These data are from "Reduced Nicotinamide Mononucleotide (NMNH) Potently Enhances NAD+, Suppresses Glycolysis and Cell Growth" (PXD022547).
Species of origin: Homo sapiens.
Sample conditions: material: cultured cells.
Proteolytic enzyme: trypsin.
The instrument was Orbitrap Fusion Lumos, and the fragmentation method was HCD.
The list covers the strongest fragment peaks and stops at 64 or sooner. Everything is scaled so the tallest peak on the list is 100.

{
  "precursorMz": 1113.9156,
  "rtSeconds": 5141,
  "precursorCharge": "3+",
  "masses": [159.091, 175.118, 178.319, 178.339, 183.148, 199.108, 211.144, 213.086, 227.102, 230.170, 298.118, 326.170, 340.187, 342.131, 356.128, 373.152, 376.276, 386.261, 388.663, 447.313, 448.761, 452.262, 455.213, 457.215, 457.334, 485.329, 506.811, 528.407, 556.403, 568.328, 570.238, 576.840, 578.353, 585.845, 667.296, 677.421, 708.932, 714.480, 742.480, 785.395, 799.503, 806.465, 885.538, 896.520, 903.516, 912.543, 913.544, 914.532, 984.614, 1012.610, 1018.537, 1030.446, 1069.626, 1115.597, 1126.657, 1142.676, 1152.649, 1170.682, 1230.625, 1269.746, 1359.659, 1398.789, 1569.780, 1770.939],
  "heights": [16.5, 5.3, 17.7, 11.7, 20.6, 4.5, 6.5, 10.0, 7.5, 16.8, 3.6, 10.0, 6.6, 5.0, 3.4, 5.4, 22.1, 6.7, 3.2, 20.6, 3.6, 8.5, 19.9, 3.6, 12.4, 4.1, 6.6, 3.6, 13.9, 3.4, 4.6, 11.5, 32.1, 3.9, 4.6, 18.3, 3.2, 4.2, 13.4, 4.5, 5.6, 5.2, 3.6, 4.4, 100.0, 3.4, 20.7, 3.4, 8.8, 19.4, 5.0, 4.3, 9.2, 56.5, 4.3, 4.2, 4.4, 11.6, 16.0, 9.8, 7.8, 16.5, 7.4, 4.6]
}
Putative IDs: {"VK[+229.1629]VWGNVGTVEWADPIEDPDPEVMAK[+229.1629]": "confident, 99%"}
Modified residues: a TMT 6/10/11-plex tag on K2 and a TMT 6/10/11-plex tag on K26; Calculated mass: 3338.7263 Da; Mass error: -0.4 ppm; Cleavages seen: 21 of 25; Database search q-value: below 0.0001; From protein: Heterogeneous nuclear ribonucleoprotein Q (SYNCRIP, O60506); Position in protein: 311-336; Measured neutral mass: 3338.725 Da
Fragment assignments:
| m/z | ion |
|---|---|
| 159.091 | imm W |
| 183.148 | internal-PI-28 |
| 199.108 | internal-PE-28 |
| 211.144 | internal-PI |
| 213.086 | internal-DP |
| 227.102 | internal-PE |
| 230.170 | tag ion |
| 326.170 | internal-DPI |
| 340.187 | internal-PIE |
| 342.131 | internal-EDP |
| 373.152 | internal-WAD |
| 376.276 | y1 |
| 447.313 | y2 |
| 448.761 | b6-17^2 |
| 452.262 | y6^2 |
| 455.213 | internal-DPIE |
| 457.215 | internal-VWGN |
| 457.334 | b2 |
| 506.811 | b7^2 |
| 528.407 | a3 |
| 556.403 | b3 |
| 576.840 | b9-18^2 |
| 578.353 | y3 |
| 585.845 | b9^2 |
| 667.296 | internal-PIEDPD |
| 677.421 | y4 |
| 742.480 | b4 |
| 799.503 | b5 |
| 806.465 | y5 |
| 896.520 | b6-17 |
| 903.516 | y6 |
| 913.544 | b6 |
| 984.614 | a7 |
| 1012.610 | b7 |
| 1018.537 | y7 |
| 1069.626 | b8 |
| 1115.597 | y8 |
| 1170.682 | b9 |
| 1230.625 | y9 |
| 1269.746 | b10 |
| 1359.659 | y10 |
| 1398.789 | b11 |
| 1770.939 | b14 |